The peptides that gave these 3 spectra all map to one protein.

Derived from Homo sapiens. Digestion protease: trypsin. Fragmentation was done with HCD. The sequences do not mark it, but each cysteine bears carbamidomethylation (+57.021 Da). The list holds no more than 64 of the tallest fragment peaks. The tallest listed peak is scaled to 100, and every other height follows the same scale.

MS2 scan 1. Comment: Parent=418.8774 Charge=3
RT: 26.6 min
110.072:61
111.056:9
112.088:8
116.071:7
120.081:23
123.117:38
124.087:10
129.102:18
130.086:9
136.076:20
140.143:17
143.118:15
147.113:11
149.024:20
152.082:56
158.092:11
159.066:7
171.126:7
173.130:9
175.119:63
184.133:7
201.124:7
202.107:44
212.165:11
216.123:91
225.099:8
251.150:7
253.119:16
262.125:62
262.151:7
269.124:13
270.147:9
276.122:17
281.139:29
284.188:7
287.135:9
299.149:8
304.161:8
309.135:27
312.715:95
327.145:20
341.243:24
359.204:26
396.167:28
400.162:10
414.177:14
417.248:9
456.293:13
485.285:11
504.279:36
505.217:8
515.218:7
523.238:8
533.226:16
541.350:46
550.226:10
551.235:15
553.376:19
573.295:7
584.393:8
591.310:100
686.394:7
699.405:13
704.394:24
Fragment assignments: y5 = 591.31; y1 = 175.12; immonium H = 110.07; a1 = 152.08; y4 = 504.28; b3-H2O = 396.17; b2-H2O = 309.14; y6 = 704.39; immonium F = 120.08; b2 = 327.15; b4²⁺ = 276.12; b4-H2O = 533.23; b4 = 551.24; b3 = 414.18; y1-NH3 = 158.09; LS-CO internal = 173.13; y2-NH3 = 287.14; y3 = 417.25; y2 = 304.16; immonium R-NH3 = 112.09; SH internal = 225.10; a4 = 523.24; a2 = 299.15; LS internal = 201.12; y5-H2O = 573.30; HL internal = 251.15
Likeliest peptide: [Acetyl]-HFSHLSSLER [firm]

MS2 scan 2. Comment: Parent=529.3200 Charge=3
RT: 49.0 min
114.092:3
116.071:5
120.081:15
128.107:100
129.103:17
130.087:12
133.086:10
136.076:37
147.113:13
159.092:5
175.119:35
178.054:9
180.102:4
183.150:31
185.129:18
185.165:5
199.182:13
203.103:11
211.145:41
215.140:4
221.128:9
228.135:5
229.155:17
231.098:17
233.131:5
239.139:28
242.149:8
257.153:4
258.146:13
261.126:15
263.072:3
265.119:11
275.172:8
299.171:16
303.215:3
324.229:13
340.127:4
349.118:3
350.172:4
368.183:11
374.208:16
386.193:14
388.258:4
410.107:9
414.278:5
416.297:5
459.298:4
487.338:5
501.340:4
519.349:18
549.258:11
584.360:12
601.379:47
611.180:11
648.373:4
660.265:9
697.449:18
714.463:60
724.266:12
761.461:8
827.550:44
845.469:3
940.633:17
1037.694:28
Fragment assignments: a1 = 128.11; y6 = 714.46; y5 = 601.38; y7 = 827.55; PL internal = 211.15; immonium Y = 136.08; y1 = 175.12; PL-CO internal = 183.15; y9 = 1037.69; b2-H2O = 239.14; AI internal = 185.13; y9²⁺ = 519.35; a2 = 229.16; y8 = 940.63; TE internal = 231.10; YPL internal = 374.21; INA internal = 299.17; YP internal = 261.13; b3 = 386.19; PLI internal = 324.23; y5-NH3 = 584.36; TE-CO internal = 203.10; b3-H2O = 368.18; b4 = 549.26; y4 = 487.34; y7²⁺ = 414.28; IN internal = 228.14; y3 = 416.30; YP-CO internal = 233.13; b2 = 257.15; y2 = 303.22
Likeliest peptide: [Acetyl]-LTEYPLIINAIKR [good]

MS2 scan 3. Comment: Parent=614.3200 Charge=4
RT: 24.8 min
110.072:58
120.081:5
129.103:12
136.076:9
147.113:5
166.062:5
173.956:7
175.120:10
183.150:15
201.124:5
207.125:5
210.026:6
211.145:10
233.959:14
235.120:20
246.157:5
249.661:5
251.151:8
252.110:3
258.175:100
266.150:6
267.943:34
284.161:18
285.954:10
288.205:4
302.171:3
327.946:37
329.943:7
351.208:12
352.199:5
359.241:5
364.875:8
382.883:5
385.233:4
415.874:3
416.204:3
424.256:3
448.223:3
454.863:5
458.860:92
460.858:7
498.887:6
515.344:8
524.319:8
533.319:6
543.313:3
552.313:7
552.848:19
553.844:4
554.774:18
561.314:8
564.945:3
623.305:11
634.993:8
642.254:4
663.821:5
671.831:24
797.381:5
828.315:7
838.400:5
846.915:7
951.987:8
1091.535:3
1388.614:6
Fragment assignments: y4²⁺ = 258.18; immonium H = 110.07; y11²⁺ = 671.83; HP internal = 235.12; b3-H2O = 284.16; y9²⁺ = 554.77; PI-CO internal = 183.15; y6²⁺ = 351.21; y10²⁺ = 623.31; y1 = 175.12; PI internal = 211.15; immonium Y = 136.08; a5 = 524.32; y16³⁺ = 634.99; y4 = 515.34; y16²⁺ = 951.99; LH internal = 251.15; PIVNH internal = 561.31; b5 = 552.31; y14²⁺ = 846.92; y4-NH3²⁺ = 249.66; y2 = 246.16; HP-CO internal = 207.13; TLH internal = 352.20; b2 = 201.12; y14-NH3²⁺ = 838.40; y13²⁺ = 797.38; y3-NH3 = 385.23; PHYED internal = 642.25; NH internal = 252.11; y11³⁺ = 448.22; y10³⁺+i = 416.20; b3 = 302.17; y10³⁺ = 415.87; y14³⁺ = 564.95; PIVN internal = 424.26
Likeliest peptide: LSTLHPIVNHPHYEDADLRAR [firm]

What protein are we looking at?
Probable C-mannosyltransferase DPY19L2 (DPY19L2, Q6NUT2).

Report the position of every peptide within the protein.
HFSHLSSLER (133-142), LTEYPLIINAIKR (178-190), LSTLHPIVNHPHYEDADLRAR (649-669).

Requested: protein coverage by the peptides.
44 of 758 residues (6%).